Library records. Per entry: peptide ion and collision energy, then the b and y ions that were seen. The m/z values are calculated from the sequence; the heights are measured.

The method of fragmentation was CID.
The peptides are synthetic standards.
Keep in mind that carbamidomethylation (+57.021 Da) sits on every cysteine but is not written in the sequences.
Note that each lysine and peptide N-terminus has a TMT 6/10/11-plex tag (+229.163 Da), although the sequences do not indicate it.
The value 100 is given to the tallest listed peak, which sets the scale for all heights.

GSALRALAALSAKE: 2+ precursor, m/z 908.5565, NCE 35
287.192	2	b1
374.224	2	b2
445.261	5	b3
449.787	1	b7 2+
485.306	6	b8 2+
505.318	12	y2
516.319	3	y8 2+
520.824	1	b9 2+
558.345	6	b4
576.355	10	y3
577.366	3	b10 2+
620.882	3	b11 2+
629.888	3	y10 2+
656.401	2	b12 2+
663.387	20	y4
686.430	4	y11 2+
714.446	10	b5
721.948	5	y12 2+
765.464	4	y13 2+
776.472	13	y5
785.483	6	b6
835.030	100	b13 2+
847.509	21	y6
898.567	7	b7
918.546	9	y7
969.604	8	b8
1031.630	8	y8
1040.641	8	b9
1102.667	17	y9
1153.725	15	b10
1240.757	6	b11
1258.768	2	y10
1311.795	8	b12
1371.852	2	y11
1529.921	2	y13

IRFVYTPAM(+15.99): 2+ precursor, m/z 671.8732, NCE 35
237.090	7	y2
334.143	54	y3
343.254	4	b1
373.250	3	b4 2+
435.191	13	y4
454.781	8	b5 2+
499.355	5	b2
500.750	2	y8 2+
505.305	43	b6 2+
553.832	10	b7 2+
589.350	69	b8 2+
598.254	41	y5
646.424	4	b3
745.492	17	b4
844.391	1	y7
908.556	30	b5
1000.492	5	y8
1009.603	100	b6
1177.693	22	b8

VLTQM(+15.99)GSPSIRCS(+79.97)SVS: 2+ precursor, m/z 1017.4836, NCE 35
329.239	12	b1
442.323	17	b2
459.149	1	y4
543.370	10	b3
608.755	1	y11 2+
619.179	2	y5
671.429	20	b4
682.273	2	y12 2+
708.398	16	b11 2+
746.302	3	y13 2+
775.280	20	y6
788.413	21	b12 2+
818.464	14	b5
853.368	11	y15 2+
871.912	9	b13 2+
875.486	23	b6
888.365	6	y7
915.428	63	b14 2+
962.518	56	b7
964.962	100	b15 2+
975.397	22	y8
1059.571	5	b8
1072.449	31	y9
1146.603	6	b9
1159.481	6	y10
1216.503	10	y11
1259.687	18	b10
1363.538	8	y12
1415.788	5	b11
1575.818	2	b12
1592.644	6	y14
1705.729	7	y15

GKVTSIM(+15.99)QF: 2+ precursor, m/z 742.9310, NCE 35
287.192	1	b1
294.145	4	y2
422.786	13	b4 2+
441.180	11	y3
466.302	34	b5 2+
522.845	75	b6 2+
554.264	2	y4
596.362	78	b7 2+
641.296	2	y5
644.450	18	b2
660.391	100	b8 2+
743.518	2	b3
841.412	1	y7
844.566	15	b4
931.598	16	b5
1044.682	40	b6
1191.717	20	b7

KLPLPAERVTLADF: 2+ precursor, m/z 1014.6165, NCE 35
559.796	3	y10 2+
587.428	11	b1
604.394	1	b7 2+
682.445	2	b8 2+
700.512	8	b2
731.979	1	b9 2+
782.503	3	b10 2+
821.452	5	y7
839.045	3	b11 2+
874.564	9	b12 2+
910.649	8	b4
932.077	100	b13 2+
950.494	1	y8
1118.584	5	y10
1207.781	3	b7
1328.721	11	y12
1441.805	5	y13

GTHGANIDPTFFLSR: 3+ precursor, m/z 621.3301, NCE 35
262.151	2	y2
263.153	5	b3 2+
291.664	13	b4 2+
327.182	16	b5 2+
375.235	5	y3
384.204	74	b6 2+
385.713	5	y6 2+
388.239	3	b2
434.240	18	y7 2+
440.746	42	b7 2+
491.753	2	y8 2+
498.259	100	b8 2+
522.303	10	y4
525.298	18	b3
546.785	5	b9 2+
582.320	3	b4
597.309	5	b10 2+
605.317	8	y10 2+
653.357	8	b5
669.372	13	y5
670.843	5	b11 2+
744.378	6	b12 2+
767.400	3	b6
770.420	8	y6
800.920	3	b13 2+
844.436	2	b14 2+
867.472	85	y7
880.484	3	b7
982.499	37	y8
995.511	11	b8
1095.583	6	y9
1209.626	5	y10

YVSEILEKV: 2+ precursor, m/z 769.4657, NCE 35
393.234	29	b1
475.344	35	y2
492.302	23	b2
579.334	9	b3
604.387	21	y3
708.377	34	b4
710.926	100	b8 2+
717.471	30	y4
821.461	28	b5
830.555	23	y5
934.545	21	b6
959.597	10	y6
1046.630	45	y7
1063.587	29	b7
1145.698	33	y8

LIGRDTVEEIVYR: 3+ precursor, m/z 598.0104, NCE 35
175.119	22	y1
219.129	1	y3 2+
275.671	1	y4 2+
335.234	16	b4 2+
338.182	20	y2
340.192	7	y5 2+
343.254	22	b1
392.748	75	b5 2+
404.714	7	y6 2+
437.251	21	y3
443.271	22	b6 2+
454.248	12	y7 2+
456.338	24	b2
492.806	18	b7 2+
504.772	16	y8 2+
513.360	27	b3
550.335	47	y4
557.327	78	b8 2+
562.285	62	y9 2+
621.848	94	b9 2+
640.336	6	y10 2+
668.846	12	y11 2+
669.461	21	b4
678.390	100	b10 2+
679.377	55	y5
725.388	45	y12 2+
727.924	76	b11 2+
784.488	12	b5
808.420	55	y6
809.456	71	b12 2+
907.488	99	y7
984.604	5	b7
1008.536	25	y8
1123.563	7	y9
1242.689	5	b9
1355.773	4	b10
1454.842	1	b11

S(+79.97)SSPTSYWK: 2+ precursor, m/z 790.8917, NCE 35
376.276	51	y1
397.169	15	b1
457.253	1	y5 2+
484.201	4	b2
505.779	12	y6 2+
549.295	5	y7 2+
562.355	33	y2
571.233	12	b3
668.285	7	b4
725.418	26	y3
769.333	21	b5
812.450	18	y4
856.365	2	b6
913.498	11	y5
1010.551	100	y6
1019.428	2	b7
1097.583	29	y7
1184.615	40	y8
1205.508	17	b8

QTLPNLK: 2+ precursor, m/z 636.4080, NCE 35
358.229	22	b1
376.276	17	y1
457.797	1	y6 2+
459.276	25	b2
489.360	8	y2
572.361	50	b3
603.403	4	y3
700.456	100	y4
783.456	5	b5
813.540	17	y5
896.540	10	b6
914.587	33	y6

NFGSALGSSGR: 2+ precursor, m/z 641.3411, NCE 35
232.140	3	y2
319.172	5	y3
344.213	74	b1
367.693	2	y8 2+
406.204	8	y4
463.226	66	y5
491.282	40	b2
548.303	26	b3
576.310	25	y6
635.335	19	b4
647.347	16	y7
706.372	93	b5
734.379	22	y8
791.401	100	y9
819.456	80	b6
876.478	43	b7
938.469	82	y10
963.510	30	b8
1050.542	15	b9
1107.563	29	b10

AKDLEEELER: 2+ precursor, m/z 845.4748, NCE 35
301.207	2	b1
417.246	15	y3
508.313	7	b5 2+
546.288	23	y4
572.834	7	b6 2+
637.356	27	b7 2+
658.465	10	b2
675.331	37	y5
693.898	16	b8 2+
695.375	8	y9 2+
758.419	37	b9 2+
773.492	100	b3
804.373	5	y6
886.576	6	b4
917.457	92	y7
1015.619	33	b5
1032.484	10	y8
1144.661	24	b6
1273.704	22	b7
1386.788	5	b8
1389.742	5	y9
1515.831	34	b9

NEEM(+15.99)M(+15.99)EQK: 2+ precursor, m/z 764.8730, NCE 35
344.213	25	b1
376.276	100	y1
390.710	25	y4 2+
473.256	88	b2
504.334	75	y2
593.270	12	y7 2+
602.298	100	b3
633.377	6	y3
749.334	56	b4
896.369	25	b5
927.448	31	y5
1025.412	38	b6
1056.490	56	y6
1153.470	38	b7

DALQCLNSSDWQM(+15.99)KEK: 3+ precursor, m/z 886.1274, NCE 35
345.197	14	b1
376.276	29	y1
657.377	14	b4
662.378	100	y6 2+
817.408	14	b5
863.945	43	y10 2+
1000.503	14	y12 2+
1044.535	14	b7
1141.053	29	b15 2+
1156.593	14	y15 2+
1218.599	57	b9
1333.625	71	b10